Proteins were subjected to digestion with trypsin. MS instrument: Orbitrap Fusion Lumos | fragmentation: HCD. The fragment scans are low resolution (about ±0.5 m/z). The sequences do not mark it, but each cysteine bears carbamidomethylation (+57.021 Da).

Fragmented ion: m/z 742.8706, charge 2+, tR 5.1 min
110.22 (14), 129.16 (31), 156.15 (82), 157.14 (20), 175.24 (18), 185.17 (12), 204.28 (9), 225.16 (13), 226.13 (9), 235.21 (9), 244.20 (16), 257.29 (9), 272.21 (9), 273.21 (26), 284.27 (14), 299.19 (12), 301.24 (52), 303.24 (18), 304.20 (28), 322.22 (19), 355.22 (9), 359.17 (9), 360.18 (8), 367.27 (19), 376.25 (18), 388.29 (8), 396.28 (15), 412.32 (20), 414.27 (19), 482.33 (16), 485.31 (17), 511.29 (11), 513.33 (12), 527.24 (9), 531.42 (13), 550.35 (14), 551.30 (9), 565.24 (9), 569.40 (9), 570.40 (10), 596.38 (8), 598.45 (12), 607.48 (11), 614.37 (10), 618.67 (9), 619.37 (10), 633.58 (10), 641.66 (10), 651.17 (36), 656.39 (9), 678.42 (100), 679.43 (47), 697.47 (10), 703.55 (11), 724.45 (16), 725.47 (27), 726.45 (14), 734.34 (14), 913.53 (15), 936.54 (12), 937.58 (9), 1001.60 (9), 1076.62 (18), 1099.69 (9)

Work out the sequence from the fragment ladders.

The precursor's neutral mass is 1483.727 Da, given m/z 742.8706 and charge 2+.

y series, C-terminal end first, starting from the mass of water plus a proton (19.018):
y1 156.15: +137.13 = H
y2 284.27: +128.12 = K/Q
y3 412.32: +128.05 = K/Q
y4 527.24: +114.92 = D
Last y ion to MH+: 957.49 = a gap, not read here

In the b series, reading runs from the N-terminus and begins at a proton (1.007):
b2 185.17: +184.16 = possibly A + L/I, or P + S
b3 322.22: +137.05 = H
b4 485.31: +163.09 = Y
b5 598.45: +113.14 = L/I
b6 697.47: +99.02 = V

b 697.47 plus y 527.24 differs from the neutral mass plus two protons by 261.03 = possibly C(+57.02) + T, or F + N, or M(+15.99) + N

Sequence with mass gaps: <184.16>HYLV<261.03>D(K/Q)(K/Q)H. L is written for L/I.

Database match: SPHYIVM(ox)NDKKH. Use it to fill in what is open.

SP accounts for the 184.16 gap (calc. 184.085).
M(ox)N accounts for the 261.03 gap (calc. 261.078).
Total: 1483.724 Da calculated, 1483.727 Da from the precursor.

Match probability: 0.99
Interpreted peaks: 110.22: immonium H, 156.15: y1, 185.17: b2, 284.27: y2, 304.20: b3-H2O, 322.22: b3, 412.32: y3, 485.31: b4, 527.24: y4, 570.40: a5, 598.45: b5, 651.17: y10^2, 697.47: b6